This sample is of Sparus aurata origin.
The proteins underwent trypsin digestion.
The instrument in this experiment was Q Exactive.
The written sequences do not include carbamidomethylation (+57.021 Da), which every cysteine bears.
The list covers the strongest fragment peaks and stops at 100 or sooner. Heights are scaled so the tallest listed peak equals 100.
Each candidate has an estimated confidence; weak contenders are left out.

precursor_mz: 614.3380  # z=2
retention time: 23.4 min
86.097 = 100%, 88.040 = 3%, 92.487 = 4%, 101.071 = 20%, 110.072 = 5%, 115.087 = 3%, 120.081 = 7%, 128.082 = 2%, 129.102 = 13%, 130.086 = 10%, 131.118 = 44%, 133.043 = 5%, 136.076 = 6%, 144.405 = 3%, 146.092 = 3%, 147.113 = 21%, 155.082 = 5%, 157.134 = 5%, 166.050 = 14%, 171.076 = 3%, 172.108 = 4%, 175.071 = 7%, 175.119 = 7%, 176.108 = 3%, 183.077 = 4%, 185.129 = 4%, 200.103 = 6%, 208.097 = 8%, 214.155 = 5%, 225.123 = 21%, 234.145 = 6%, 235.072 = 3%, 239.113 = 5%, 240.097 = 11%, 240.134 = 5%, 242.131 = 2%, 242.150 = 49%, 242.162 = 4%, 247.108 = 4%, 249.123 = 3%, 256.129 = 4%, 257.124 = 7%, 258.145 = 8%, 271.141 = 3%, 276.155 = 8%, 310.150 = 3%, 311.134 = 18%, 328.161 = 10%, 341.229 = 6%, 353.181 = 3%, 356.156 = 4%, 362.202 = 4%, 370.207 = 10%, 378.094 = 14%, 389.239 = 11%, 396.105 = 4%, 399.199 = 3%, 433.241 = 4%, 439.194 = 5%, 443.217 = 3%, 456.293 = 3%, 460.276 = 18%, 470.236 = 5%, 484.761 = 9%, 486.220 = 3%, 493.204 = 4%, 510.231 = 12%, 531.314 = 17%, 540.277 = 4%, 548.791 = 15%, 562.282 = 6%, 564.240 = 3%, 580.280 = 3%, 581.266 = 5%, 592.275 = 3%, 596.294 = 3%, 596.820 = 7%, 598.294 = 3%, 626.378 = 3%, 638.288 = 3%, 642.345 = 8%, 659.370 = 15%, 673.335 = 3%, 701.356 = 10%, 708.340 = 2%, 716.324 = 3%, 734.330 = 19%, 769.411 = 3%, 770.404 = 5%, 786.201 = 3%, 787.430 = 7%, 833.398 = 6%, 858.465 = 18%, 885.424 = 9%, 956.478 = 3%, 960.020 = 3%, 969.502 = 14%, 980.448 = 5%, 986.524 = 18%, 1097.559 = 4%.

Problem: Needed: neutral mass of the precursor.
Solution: In daltons, 1226.661, from (m/z − 1.00728) × 2.

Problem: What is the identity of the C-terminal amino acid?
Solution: Lysine (K).

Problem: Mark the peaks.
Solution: 147.113: y1 +K, 276.155: y2 +E, 389.239: y3 +L, 460.276: y4 +A, 531.314: y5 +A, 659.370: y6 +Q, 787.430: y7 +Q, 858.465: y8 +A, 986.524: y9 +Q, 242.150: b2 +LQ, 370.207: b3 +Q, 129.102: y1-H2O, 130.086: y1-NH3, 258.145: y2-H2O, 642.345: y6-NH3, 770.404: y7-NH3, 969.502: y9-NH3, 484.761: y9-H2O++, 1097.559: y10-NH3, 548.791: y10-H2O++, 225.123: b2-NH3, 353.181: b3-NH3, 214.155: a2, 157.134: internal AL-CO, 172.108: internal QA-CO, 185.129: internal AL, 200.103: internal QA, 257.124: internal QQ, 271.141: internal QAA, 328.161: internal QQA, 399.199: internal AQQA, 86.097: immonium L/I, 101.071: immonium Q

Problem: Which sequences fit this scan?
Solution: LQQAQQAALEK - 0.99

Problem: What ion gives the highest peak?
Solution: The ion immonium L/I accounts for m/z 86.097: the immonium ion of leucine or isoleucine.

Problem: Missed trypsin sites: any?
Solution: None present.